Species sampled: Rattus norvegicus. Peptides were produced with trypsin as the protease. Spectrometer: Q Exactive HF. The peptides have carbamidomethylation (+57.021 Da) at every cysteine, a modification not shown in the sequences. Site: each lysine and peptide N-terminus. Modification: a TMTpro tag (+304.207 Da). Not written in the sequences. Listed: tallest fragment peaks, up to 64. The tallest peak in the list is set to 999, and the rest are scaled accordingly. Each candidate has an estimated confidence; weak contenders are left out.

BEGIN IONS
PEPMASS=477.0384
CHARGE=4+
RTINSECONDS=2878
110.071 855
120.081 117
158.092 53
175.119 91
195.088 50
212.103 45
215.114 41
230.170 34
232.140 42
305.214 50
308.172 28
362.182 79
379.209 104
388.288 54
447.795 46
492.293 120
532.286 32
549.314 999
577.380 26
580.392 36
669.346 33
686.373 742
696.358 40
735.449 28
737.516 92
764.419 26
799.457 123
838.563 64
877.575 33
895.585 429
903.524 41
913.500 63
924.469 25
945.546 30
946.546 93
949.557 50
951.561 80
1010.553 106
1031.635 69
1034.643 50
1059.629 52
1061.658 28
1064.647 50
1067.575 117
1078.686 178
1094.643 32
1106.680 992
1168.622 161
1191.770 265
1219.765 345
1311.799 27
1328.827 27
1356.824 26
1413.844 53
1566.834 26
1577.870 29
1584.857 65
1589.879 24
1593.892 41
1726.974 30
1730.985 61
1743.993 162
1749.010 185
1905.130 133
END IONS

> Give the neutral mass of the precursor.
1904.124 Da, the result of (m/z minus 1.00728) times 4.

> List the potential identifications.
KTGPNLHGLFGR
ID confidence: 99%

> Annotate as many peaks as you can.
y5: 549.314
b5: 1106.680
Imm-H: 110.071
y6: 686.373
b3: 895.585
b6: 1219.765
a6: 1191.770
a5: 1078.686
y11: 1168.622
parent: 1905.130
y7: 799.457
y4: 492.293
Imm-F: 120.081
y10: 1067.575
y9: 1010.553
y3: 379.209
b1: 737.516
y1: 175.119
y3-17: 362.182
b2: 838.563
y8: 913.500
b8: 1413.844
y1-17: 158.092
int HG: 195.088
whole tag: 305.214
int PN: 212.103
y2: 232.140
y2-17: 215.114
y6-17: 669.346
b3-18: 877.575
y5-17: 532.286
int LHG: 308.172
a7: 1328.827
b7: 1356.824